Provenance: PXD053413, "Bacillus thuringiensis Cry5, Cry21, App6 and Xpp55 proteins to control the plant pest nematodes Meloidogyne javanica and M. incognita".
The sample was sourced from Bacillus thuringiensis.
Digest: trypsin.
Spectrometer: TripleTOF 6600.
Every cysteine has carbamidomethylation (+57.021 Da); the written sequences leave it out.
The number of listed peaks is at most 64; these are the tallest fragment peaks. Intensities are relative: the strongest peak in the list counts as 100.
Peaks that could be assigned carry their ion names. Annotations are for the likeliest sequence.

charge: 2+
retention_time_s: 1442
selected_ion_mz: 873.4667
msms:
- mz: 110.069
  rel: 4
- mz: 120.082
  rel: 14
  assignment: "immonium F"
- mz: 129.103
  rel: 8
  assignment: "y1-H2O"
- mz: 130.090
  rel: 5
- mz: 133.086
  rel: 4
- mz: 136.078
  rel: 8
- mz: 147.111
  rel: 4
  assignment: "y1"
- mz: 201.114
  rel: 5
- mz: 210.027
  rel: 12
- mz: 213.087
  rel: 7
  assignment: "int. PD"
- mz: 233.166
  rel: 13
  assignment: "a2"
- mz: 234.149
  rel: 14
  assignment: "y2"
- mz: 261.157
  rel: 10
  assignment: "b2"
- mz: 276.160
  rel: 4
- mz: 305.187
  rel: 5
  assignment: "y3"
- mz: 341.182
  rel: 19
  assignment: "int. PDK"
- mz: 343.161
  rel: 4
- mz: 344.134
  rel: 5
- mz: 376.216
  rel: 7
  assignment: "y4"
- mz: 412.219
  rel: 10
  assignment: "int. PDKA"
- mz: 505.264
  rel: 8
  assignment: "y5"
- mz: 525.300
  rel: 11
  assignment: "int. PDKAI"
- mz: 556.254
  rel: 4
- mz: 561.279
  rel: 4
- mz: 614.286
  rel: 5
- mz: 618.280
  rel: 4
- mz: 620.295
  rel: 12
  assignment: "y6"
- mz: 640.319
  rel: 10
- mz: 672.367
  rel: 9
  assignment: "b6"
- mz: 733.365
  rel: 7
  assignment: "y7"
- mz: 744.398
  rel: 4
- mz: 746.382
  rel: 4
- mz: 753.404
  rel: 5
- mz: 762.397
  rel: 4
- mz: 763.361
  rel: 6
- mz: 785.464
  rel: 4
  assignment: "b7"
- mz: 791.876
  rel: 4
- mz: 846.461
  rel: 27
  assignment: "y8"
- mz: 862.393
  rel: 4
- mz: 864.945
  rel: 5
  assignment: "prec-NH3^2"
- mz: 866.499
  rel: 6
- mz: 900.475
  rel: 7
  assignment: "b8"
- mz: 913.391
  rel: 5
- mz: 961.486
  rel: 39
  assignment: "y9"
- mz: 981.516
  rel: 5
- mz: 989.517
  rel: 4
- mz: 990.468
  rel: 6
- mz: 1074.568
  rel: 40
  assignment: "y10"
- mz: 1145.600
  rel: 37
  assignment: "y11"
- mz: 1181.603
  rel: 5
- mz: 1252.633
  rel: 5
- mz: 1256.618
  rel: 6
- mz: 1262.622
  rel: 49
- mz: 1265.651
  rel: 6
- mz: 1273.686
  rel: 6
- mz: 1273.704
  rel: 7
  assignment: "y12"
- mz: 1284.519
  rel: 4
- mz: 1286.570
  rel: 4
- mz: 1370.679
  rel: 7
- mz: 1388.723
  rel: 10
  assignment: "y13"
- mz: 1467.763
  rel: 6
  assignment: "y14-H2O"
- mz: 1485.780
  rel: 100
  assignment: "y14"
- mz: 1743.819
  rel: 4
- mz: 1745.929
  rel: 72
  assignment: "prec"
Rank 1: FLPDKAIDLIDEAASK, probability 99%
Modifications: none | Formula: C79H128N18O26 | Theoretical neutral mass: 1744.9247 Da | Precursor error: -3.4 ppm | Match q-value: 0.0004 | Measured neutral mass: 1744.919 Da | Order not fixed by the main ion series: F1-L2